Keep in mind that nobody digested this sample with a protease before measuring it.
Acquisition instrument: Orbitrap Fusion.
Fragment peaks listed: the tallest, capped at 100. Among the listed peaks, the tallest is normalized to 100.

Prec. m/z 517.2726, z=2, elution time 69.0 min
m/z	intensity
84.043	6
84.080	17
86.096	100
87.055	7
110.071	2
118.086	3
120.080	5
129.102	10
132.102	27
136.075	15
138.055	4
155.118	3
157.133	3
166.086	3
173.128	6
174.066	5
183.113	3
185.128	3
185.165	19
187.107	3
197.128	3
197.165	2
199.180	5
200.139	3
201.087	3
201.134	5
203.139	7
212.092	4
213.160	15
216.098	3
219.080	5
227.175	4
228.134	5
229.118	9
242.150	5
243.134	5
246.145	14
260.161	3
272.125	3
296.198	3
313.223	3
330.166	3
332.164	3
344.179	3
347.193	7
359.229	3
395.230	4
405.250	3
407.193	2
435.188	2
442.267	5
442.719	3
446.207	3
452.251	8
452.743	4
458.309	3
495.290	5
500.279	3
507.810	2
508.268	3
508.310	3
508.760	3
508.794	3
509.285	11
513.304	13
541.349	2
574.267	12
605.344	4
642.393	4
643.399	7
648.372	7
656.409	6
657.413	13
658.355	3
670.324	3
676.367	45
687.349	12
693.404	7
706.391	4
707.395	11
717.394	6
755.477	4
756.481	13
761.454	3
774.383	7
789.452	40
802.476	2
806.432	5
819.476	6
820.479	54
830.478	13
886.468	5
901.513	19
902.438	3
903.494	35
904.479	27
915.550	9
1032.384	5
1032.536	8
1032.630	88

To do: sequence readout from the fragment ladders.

The uncharged mass of the precursor at m/z 517.2726 (2+) is 1032.531 Da.

Start at 19.018 (water plus a proton) and follow the y series from the C-terminus:
y1 132.102: +113.084 = L/I
y2 260.161: +128.059 = Q
y3 347.193: +87.032 = S
Spacing between the final y ion and MH+: 686.34 = residues left unassigned

Take a proton (1.007) as the start and read the b series from the N-terminus:
b2 219.080: +218.073 = a gap consistent with A + M(+15.99), or M + S
b3 332.164: +113.084 = L/I
b4 446.207: +114.043 = N
b5 574.267: +128.060 = Q
b6 687.349: +113.082 = L/I
b7 774.383: +87.034 = S
b8 902.438: +128.055 = Q
Final b -> MH+ less water: 113.09 = L/I

What the steps support is {218.073}LNQLSQL; they leave the rest open. Read L as L or I.

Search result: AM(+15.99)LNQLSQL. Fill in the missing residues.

218.073 = AM(+15.99) (calculated 218.073)
Total: 1032.527 Da calculated, 1032.531 Da from the precursor.

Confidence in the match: 99%
Ion assignments: L/I immonium (86.096), y1 (132.102), b6 (687.349), b5 (574.267), N immonium (87.055), b7 (774.383), y3 (347.193), Q-17 immonium (84.043), y2-18 (242.150), y4-18 (442.267), b2 (219.080), y2-17 (243.134), y2 (260.161), b6-17 (670.324), b8 (902.438), y3-17 (330.166), b4 (446.207), precursor-18^2 (508.268), b3 (332.164), precursor-17^2 (508.760)
Looks chimeric with: VLLTM(+15.99)IARV [z=2] - y1 (118.086), b2 (213.160), y4 (458.309), y5 (605.344), y6 (706.391), y7 (819.476)